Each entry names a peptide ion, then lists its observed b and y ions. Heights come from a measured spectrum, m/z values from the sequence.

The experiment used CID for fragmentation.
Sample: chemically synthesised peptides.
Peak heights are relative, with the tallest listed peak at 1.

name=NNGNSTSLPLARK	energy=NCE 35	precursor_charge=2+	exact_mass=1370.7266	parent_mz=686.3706
# mass, Abund, label
229.093, 0.064, b2
286.115, 0.054, b3
303.214, 0.077, y2
349.240, 0.008, y6++
374.251, 0.062, y3
400.158, 0.065, b4
443.279, 0.038, y8++
487.190, 0.093, b5
487.335, 0.093, y4
543.817, 0.055, y10++
572.328, 0.258, y11++
584.388, 1.000, y5
588.237, 0.032, b6
613.318, 0.125, b12++
629.349, 0.187, y12++
675.269, 0.048, b7
697.472, 0.188, y6
784.504, 0.272, y7
788.353, 0.044, b8
885.406, 0.222, b9
885.552, 0.222, y8
972.584, 0.198, y9
998.490, 0.025, b10
1069.527, 0.045, b11
1086.627, 0.078, y10
1143.648, 0.110, y11
1225.628, 0.070, b12
1257.691, 0.001, y12
$$$$

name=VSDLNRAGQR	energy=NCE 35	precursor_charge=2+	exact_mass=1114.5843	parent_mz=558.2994
# mass, Abund, label
175.119, 0.068, y1
187.108, 0.011, b2
294.172, 0.005, y5++
302.135, 0.055, b3
303.178, 0.042, y2
343.185, 0.018, b6++
351.194, 0.011, y6++
360.199, 0.072, y3
407.736, 1.000, y7++
415.219, 0.011, b4
431.236, 0.117, y4
465.249, 0.091, y8++
471.244, 0.028, b9++
508.765, 0.053, y9++
529.262, 0.009, b5
587.337, 0.007, y5
685.363, 0.108, b6
701.380, 0.010, y6
756.400, 0.031, b7
813.421, 0.108, b8
814.464, 0.117, y7
929.491, 0.009, y8
941.480, 0.128, b9
$$$$

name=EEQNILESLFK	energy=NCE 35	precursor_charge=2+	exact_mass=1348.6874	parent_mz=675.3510
# mass, Abund, label
294.181, 0.189, y2
312.174, 0.011, y5++
387.151, 0.020, b3
407.265, 0.065, y3
425.258, 0.012, y7++
482.279, 0.005, y8++
494.297, 0.347, y4
501.194, 0.024, b4
546.308, 0.103, y9++
614.278, 0.142, b5
623.340, 0.359, y5
727.362, 0.047, b6
736.424, 1.000, y6
849.508, 0.105, y7
856.405, 0.051, b7
943.437, 0.015, b8
963.551, 0.144, y8
1056.521, 0.052, b9
1091.609, 0.056, y9
1203.589, 0.070, b10
1220.652, 0.005, y10
$$$$

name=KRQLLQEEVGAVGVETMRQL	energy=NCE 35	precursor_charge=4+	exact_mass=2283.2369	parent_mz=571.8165
# mass, Abund, label
176.120, 0.001, b4+++
207.135, 0.003, b3++
213.815, 0.004, b5+++
256.501, 0.003, b6+++
260.160, 0.022, y2
274.155, 0.007, y4++
285.203, 0.008, b2
299.515, 0.009, b7+++
320.219, 0.005, b5++
324.679, 0.065, y5++
342.529, 0.011, b8+++
375.552, 0.011, b9+++
384.248, 0.032, b6++
389.200, 0.044, y6++
394.559, 0.013, b10+++
413.262, 0.013, b3
416.262, 0.118, y3
418.238, 0.022, b11+++
438.734, 0.026, y7++
448.769, 0.027, b7++
451.261, 0.050, b12+++
467.245, 0.034, y8++
503.291, 0.257, b14+++
513.291, 0.035, b8++
526.346, 0.035, b4
546.305, 0.186, b15+++
547.302, 0.218, y4
552.298, 0.049, y10++
562.825, 0.474, b9++
579.988, 0.154, b16+++
591.336, 0.040, b10++
623.668, 0.048, b17+++
626.854, 0.268, b11++
630.342, 0.033, y12++
639.430, 0.017, b5
648.350, 0.224, y5
676.388, 0.533, b12++
704.899, 1.000, b13++
718.388, 0.274, b19+++
719.388, 0.724, y19+++
754.433, 0.429, b14++
759.385, 0.207, y14++
767.489, 0.011, b6
777.392, 0.141, y6
818.954, 0.243, b15++
823.414, 0.008, y15++
869.478, 0.067, b16++
876.461, 0.008, y7
896.531, 0.004, b7
933.482, 0.013, y8
936.498, 0.002, y17++
1000.528, 0.012, y18++
1025.574, 0.002, b8
1032.551, 0.002, y9
1124.642, 0.001, b9
1160.609, 0.001, y11
1252.701, 0.001, b11
$$$$